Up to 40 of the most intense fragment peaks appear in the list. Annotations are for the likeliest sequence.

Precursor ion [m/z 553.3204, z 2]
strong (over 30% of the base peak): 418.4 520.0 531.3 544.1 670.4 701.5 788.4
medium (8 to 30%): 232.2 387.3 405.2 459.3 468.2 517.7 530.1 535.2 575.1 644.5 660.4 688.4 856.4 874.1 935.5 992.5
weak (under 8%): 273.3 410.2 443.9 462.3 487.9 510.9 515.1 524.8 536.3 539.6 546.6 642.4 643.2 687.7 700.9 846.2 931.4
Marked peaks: {"232.2": "y2", "418.4": "y3", "531.3": "y4", "644.5": "y5", "701.5": "y6", "788.4": "y7", "935.5": "y8", "468.2": "y8^2", "992.5": "y9", "405.2": "b4", "462.3": "b5", "688.4": "b7", "931.4": "b9", "459.3": "y8-H2O^2", "487.9": "y9-H2O^2", "387.3": "b4-H2O", "670.4": "b7-H2O", "856.4": "b8-H2O", "660.4": "a7", "544.1": "precursor-H2O^2"}
Matches:
1. LGFSGLLWGR - 0.99
PTMs: none
Theoretical neutral mass: 1104.6080 Da
Mass error: +16.5 ppm
Share of listed intensity explained: 73%
Cleavages seen: 9 of 9
Observed mass: 1104.626 Da
Order taken from the database: none

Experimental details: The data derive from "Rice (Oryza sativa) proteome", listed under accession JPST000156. Taxonomy: Oryza sativa. Sample conditions: material: undifferentiated cultured cells; extract: tryptic digest; fraction: IEF fraction 5. Protein cleavage by trypsin. Instrument: LTQ Orbitrap. Fragment tolerance: 0.5 m/z.